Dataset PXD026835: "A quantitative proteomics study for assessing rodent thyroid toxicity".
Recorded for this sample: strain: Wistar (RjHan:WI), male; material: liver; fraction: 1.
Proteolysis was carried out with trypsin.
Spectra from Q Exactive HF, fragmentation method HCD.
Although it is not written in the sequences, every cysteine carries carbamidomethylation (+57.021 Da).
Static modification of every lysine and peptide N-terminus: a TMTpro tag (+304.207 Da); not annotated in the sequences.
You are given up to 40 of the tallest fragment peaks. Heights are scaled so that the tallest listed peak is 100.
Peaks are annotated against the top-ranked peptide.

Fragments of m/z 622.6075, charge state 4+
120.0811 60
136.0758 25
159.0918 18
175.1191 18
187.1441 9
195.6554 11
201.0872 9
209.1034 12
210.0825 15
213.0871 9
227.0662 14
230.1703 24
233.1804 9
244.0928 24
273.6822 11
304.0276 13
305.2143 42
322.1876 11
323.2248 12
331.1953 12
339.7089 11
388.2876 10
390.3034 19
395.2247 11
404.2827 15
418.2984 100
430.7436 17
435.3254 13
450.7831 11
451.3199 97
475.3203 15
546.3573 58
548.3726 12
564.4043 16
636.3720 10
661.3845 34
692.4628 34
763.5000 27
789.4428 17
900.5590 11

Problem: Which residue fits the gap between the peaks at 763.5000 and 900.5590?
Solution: Here the gap is 137.0590, a match for histidine (H) with its residue mass of 137.0589.

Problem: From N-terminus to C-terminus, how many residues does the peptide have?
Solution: Residue count: 18.

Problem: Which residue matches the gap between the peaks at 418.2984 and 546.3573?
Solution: The spacing of 128.0589 matches glutamine (Q), whose residue mass is 128.0586.

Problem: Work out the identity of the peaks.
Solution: 451.3199 (y1), 564.4043 (y2), 692.4628 (y4), 763.5000 (y5), 900.5590 (y6), 450.7831 (y6++), 418.2984 (b1), 546.3573 (b2), 661.3845 (b3), 789.4428 (b4), 390.3034 (a1), 201.0872 (AE internal), 209.1034 (HA internal), 244.0928 (QD internal), 322.1876 (ALH internal), 305.2143 (cleaved tag)

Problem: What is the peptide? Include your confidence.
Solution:
1. LQDQAAETIEALHAAGLK (0.99)

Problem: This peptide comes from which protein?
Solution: Phospholipid-transporting ATPase (Atp11c, D3ZFC5), residues 652 to 669; it is shared, with other genes numbering 1.

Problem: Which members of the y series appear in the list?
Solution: y1, y2, y4, y5 and y6.